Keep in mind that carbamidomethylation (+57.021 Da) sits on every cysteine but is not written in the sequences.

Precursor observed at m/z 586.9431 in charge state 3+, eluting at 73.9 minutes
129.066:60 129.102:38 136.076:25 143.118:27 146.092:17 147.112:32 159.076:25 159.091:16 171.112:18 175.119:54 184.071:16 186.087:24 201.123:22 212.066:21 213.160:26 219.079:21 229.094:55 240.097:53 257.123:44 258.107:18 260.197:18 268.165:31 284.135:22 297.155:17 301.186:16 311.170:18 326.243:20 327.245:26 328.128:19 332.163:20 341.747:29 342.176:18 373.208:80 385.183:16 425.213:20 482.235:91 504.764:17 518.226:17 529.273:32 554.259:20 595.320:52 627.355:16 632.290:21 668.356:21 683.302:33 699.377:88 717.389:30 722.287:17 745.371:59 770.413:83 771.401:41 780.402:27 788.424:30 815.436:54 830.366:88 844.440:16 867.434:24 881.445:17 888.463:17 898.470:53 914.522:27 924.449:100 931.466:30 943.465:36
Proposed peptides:
1) M[+15.9949]ALEGM[+15.9949]GIGSGQLGYSR [0.99]
Mods: oxidation on M1 and oxidation on M6; Chemical formula: C72H119N21O26S2; Monoisotopic mass: 1757.8077 Da; Explained intensity: 23%; Cleavages seen: 11 of 16; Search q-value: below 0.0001; Protein: Epsin-3 (Epn3, Q91W69); Residues: 154-170
Explained peaks: 136.08 -> Imm-Y, 175.12 -> y(1), 219.08 -> b(2), 268.17 -> b(3)-CH4SO, 332.16 -> b(3), 425.21 -> y(3), 482.24 -> y(4), 518.23 -> b(5), 595.32 -> y(5), 722.29 -> b(7), 780.40 -> y(7), 867.43 -> y(8), 924.45 -> y(9)
Likely also present: NNIFEESYR (2+), giving 229.09 -> b(2), 342.18 -> b(3), 554.26 -> y(4), 683.30 -> y(5), 830.37 -> y(6)

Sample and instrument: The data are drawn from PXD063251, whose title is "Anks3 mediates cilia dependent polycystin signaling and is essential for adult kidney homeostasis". The biological source of the sample is Mus musculus. Anti-Anks3 immunoprecipitation with Protein G magnetic beads; SDS-PAGE, 75 kDa band excised, in-gel reduction, alkylation and trypsin digestion; nanoACQUITY C18 nanoLC, Orbitrap HCD MS/MS, label-free quantitation, triplicate injections. Conditions of this sample: strain: Pkd1 flox/flox; Pax8rtTA; TetOCre; material: primary kidney cell culture; extract: anti-Anks3 immunoprecipitate, 75 kDa gel band. Proteolytic enzyme: trypsin. Measured on Q Exactive Plus.